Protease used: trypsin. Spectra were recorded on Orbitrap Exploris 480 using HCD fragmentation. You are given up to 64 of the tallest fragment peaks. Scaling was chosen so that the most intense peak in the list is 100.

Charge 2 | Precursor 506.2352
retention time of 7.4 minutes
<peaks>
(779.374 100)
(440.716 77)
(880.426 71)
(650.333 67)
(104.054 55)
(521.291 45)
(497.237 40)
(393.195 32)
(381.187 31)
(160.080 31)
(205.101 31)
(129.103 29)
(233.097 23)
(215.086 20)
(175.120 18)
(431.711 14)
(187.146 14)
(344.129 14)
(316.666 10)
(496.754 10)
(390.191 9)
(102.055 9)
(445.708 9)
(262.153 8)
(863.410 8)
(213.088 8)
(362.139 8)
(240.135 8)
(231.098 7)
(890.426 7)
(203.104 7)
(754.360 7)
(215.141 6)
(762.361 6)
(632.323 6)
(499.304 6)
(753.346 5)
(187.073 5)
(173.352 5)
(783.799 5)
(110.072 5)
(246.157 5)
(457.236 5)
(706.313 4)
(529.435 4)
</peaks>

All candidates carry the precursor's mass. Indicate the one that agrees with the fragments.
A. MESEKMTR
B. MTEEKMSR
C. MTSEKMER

Choice B, MTEEKMSR. Matched b and y fragment ions: 3 for A, 11 for B and 6 for C.

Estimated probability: 0.99
Peak assignments:
m/z 102.055: immonium E
m/z 104.054: immonium M
m/z 175.120: y1
m/z 203.104: int TE-CO
m/z 205.101: a2
m/z 213.088: int TE-H2O
m/z 215.086: b2-H2O
m/z 231.098: int TE
m/z 233.097: b2
m/z 262.153: y2
m/z 316.666: y5-H2O^2
m/z 344.129: b3-H2O
m/z 362.139: b3
m/z 381.187: y6-H2O^2
m/z 390.191: y6^2
m/z 393.195: y3
m/z 431.711: y7-H2O^2
m/z 440.716: y7^2
m/z 497.237: parent-H2O^2
m/z 521.291: y4
m/z 632.323: y5-H2O
m/z 650.333: y5
m/z 779.374: y6
m/z 880.426: y7